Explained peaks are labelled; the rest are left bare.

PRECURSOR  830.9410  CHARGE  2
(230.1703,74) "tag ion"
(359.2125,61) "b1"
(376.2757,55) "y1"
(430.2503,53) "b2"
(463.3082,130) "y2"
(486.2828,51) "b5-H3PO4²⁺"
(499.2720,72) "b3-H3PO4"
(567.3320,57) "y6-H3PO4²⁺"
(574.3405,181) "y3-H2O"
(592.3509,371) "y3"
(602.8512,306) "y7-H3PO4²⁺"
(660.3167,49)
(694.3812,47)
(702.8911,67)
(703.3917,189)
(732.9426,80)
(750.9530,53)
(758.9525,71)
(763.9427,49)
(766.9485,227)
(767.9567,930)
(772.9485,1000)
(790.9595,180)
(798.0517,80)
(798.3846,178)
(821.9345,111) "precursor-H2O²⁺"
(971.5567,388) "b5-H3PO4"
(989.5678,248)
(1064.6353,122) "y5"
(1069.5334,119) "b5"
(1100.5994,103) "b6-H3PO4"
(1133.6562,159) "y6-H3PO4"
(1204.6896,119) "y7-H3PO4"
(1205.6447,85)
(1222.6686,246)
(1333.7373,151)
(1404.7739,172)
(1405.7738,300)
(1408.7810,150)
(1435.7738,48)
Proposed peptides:
  [+229.1629]-EAS[+79.9663]K[+229.1629]DESK[+229.1629] (99%)
Formula: C59[13C]12H121N13[15N]3O26P
Error: -0.9 ppm
Bond coverage: 6 of 7
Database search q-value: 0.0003
Source protein: STEEP1 domain-containing protein (PF3D7_1247200, Q8I4W0)
Position in protein: 36-43
Organism: Plasmodium falciparum
Order not fixed by the main ion series: K4-D5

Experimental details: Sample: Plasmodium falciparum 3D7. Conditions of this sample: strain: 3D7 DiCre PP7-HA:loxP; material: schizonts (saponin-lysed parasite pellet); medium: RPMI 1640 with Albumax II in human erythrocytes; extract: SMOAC phosphopeptide enrichment, basic reversed-phase fractionation; tmt channels: vehicle (DMSO) vs rapamycin-induced PP7 disruption, 5 each; fraction: fraction 4. For digestion, trypsin was used. Note that the data were acquired on Orbitrap Eclipse with CID fragmentation.